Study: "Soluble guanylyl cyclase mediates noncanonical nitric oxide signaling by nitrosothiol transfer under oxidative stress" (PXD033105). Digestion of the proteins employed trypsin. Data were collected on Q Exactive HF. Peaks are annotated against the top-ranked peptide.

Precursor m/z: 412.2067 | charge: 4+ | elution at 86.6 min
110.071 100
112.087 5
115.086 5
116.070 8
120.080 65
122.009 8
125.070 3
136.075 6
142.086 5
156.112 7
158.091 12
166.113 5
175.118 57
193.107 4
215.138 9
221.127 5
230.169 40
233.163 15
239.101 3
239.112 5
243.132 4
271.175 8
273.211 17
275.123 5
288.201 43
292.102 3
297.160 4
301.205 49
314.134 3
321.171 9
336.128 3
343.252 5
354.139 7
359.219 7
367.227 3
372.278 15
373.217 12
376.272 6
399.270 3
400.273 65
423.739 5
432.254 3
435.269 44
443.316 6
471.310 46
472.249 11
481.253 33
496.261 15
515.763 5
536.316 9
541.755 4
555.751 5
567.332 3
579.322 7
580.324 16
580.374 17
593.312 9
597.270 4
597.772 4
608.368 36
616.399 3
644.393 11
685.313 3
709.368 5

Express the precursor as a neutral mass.
First m/z − 1.00728, then × 4: 1644.798 Da.

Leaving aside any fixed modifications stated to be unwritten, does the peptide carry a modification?
Yes, it carries a TMT 6/10/11-plex tag on the N-terminus and methylthio (MMTS) blocking on C8.

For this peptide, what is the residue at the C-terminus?
Arginine, written R.

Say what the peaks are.
110.071 (imm(H)), 112.087 (imm(R-NH3)), 120.080 (imm(F)), 158.091 (y1-NH3), 175.118 (y1), 230.169 (intact tag), 239.112 (internal HT), 271.175 (y2-NH3), 273.211 (a1), 275.123 (internal HH), 288.201 (y2), 301.205 (b1), 321.171 (b7 3+), 336.128 (internal HTD-H2O), 354.139 (internal HTD), 372.278 (a2), 373.217 (b5 2+), 400.273 (b2), 423.739 (b6 2+), 435.269 (y3), 443.316 (a3), 471.310 (b3), 472.249 (b7-H2O 2+), 481.253 (b7 2+), 536.316 (y4), 555.751 (b8 2+), 580.374 (a4), 597.270 (b9-H2O 2+), 597.772 (b9-H2O 2+ isotope), 608.368 (b4), 685.313 (y5)

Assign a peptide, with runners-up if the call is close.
{"(tmt)-AVAHHTDC(mmts)TFIR": "99%"}